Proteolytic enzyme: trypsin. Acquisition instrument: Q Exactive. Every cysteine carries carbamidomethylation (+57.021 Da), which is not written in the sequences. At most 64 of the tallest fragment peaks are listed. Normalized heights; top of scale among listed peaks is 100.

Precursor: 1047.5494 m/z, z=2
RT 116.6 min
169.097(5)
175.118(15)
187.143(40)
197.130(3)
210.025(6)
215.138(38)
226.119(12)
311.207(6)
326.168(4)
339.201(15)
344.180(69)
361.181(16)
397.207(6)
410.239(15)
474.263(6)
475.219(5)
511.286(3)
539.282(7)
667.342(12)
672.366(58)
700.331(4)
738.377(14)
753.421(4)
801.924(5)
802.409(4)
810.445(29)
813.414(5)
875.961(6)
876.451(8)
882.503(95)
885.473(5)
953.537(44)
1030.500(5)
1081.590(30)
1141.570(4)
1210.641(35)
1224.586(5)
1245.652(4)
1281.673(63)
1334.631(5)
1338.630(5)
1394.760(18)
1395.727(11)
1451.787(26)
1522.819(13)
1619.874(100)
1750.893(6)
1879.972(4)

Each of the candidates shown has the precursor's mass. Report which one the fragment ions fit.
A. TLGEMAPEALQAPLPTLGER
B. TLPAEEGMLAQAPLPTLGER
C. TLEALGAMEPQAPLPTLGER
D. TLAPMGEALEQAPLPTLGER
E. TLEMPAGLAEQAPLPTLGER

(E)
Ion matches (b and y): 12 for A, 10 for B, 13 for C, 13 for D and 22 for E.

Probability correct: 0.99
Ions assigned: 175.118 -> y1, 361.181 -> y3, 474.263 -> y4, 672.366 -> y6, 882.503 -> y8, 953.537 -> y9, 1081.590 -> y10, 1210.641 -> y11, 1281.673 -> y12, 1394.760 -> y13, 1451.787 -> y14, 1522.819 -> y15, 1619.874 -> y16, 810.445 -> y16++, 1750.893 -> y17, 875.961 -> y17++, 1879.972 -> y18, 215.138 -> b2, 344.180 -> b3, 475.219 -> b4, 700.331 -> b7, 813.414 -> b8, 801.924 -> y16-NH3++, 197.130 -> b2-H2O, 326.168 -> b3-H2O, 187.143 -> a2, 169.097 -> int PA, 226.119 -> int PAG, 339.201 -> int PAGL, 410.239 -> int QAPL, 539.282 -> int PAGLAE